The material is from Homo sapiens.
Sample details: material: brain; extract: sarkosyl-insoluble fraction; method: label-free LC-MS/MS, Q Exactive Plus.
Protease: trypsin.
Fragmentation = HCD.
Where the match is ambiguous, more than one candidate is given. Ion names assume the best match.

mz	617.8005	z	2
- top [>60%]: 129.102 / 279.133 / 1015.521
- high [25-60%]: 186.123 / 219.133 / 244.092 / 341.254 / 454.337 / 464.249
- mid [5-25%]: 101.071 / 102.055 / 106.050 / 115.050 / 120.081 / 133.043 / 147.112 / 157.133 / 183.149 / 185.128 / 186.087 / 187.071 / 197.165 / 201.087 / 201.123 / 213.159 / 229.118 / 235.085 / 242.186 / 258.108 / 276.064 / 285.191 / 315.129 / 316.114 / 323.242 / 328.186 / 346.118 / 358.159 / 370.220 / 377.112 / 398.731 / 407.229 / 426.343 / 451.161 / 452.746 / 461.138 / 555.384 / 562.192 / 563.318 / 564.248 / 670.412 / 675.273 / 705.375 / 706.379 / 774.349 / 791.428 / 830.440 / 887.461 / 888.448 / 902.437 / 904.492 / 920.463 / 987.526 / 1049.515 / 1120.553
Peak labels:
279.133,y2 +PY
407.229,y3 +K
464.249,y4 +G
563.318,y5 +V
791.428,y7 +DL
920.463,y8 +E
1120.553,y10 +EA
115.050,b2 +GG
244.092,b3 +E
315.129,b4 +A
258.108,GEA internal
285.191,VGK internal
316.114,AED internal
328.186,DLV internal
358.159,EDL internal
102.055,immonium E
Matches: {"GGEAEDLVGKPY": "99%"}
Matched intensity: 28%
Bonds covered: 8 of 11
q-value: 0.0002
Organism: Homo sapiens
Neutral mass: 1233.586 Da
Order not fixed by the main ion series: D6-L7, P11-Y12